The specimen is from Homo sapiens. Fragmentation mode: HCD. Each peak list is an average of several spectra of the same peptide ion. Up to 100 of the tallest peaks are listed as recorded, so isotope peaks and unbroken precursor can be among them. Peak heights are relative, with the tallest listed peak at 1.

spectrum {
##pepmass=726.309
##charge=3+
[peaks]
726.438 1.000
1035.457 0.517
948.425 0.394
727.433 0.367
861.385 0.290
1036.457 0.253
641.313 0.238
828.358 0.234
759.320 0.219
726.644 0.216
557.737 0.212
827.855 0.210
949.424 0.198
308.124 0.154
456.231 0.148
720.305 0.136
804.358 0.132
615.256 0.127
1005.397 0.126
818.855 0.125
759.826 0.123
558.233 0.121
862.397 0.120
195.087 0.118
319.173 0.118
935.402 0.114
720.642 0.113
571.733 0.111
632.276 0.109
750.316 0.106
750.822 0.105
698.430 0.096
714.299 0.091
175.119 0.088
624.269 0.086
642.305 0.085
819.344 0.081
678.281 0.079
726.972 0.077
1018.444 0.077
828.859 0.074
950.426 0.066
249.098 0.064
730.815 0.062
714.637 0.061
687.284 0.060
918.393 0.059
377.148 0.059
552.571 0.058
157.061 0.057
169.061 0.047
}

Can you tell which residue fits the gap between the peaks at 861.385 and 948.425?
The spacing of 87.040 matches serine (S), whose residue mass is 87.032.

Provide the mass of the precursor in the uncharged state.
Subtract 1.00728 from the m/z and multiply the result by 3: 2175.905 Da.

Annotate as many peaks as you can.
175.12 is y1 | 319.17 is y3 | 456.23 is y4 | 641.31 is y6 | 861.39 is y8 | 948.43 is y9 | 1035.46 is y10 | 730.82 is y15^2 | 759.32 is y16^2 | 827.86 is y17^2 | 935.40 is y19^2 | 308.12 is b3 | 1005.40 is b11 | 571.73 is b12^2 | 615.26 is b13^2 | 687.28 is b15^2 | 1018.44 is y10-17 | 750.32 is y16-18^2 | 818.86 is y17-18^2 | 819.34 is y17-17^2 | 377.15 is b4-18 | 678.28 is b15-18^2 | 720.31 is prec-18^3 | 195.09 is int(HG) | 642.31 is y6+i | 720.64 is prec-18^3+i | 750.82 is y16-18^2+i | 759.83 is y16^2+i | 828.36 is y17^2+i | 828.86 is y17^2+2i | 862.40 is y8+i | 949.42 is y9+i | 950.43 is y9+2i | 1036.46 is y10+i

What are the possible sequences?
- SGYSQHGSGSGHSSGYGQHGSR, probability 99%